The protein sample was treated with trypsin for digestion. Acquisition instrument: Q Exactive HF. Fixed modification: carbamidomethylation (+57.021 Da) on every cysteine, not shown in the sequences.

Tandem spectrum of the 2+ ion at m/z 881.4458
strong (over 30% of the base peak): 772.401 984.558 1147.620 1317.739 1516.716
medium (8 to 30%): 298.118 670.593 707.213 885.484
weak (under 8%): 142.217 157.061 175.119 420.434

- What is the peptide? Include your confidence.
  EWEGIYVLYSYLAR
Match probability: 0.99

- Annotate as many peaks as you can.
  [(1147.62, "y9"), (1317.74, "y11"), (772.40, "y6"), (984.56, "y8"), (885.48, "y7"), (298.12, "b2-H2O"), (175.12, "y1")]

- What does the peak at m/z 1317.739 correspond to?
  m/z 1317.739, ion y11, the last 11 residues (GIYVLYSYLAR), charge 1+.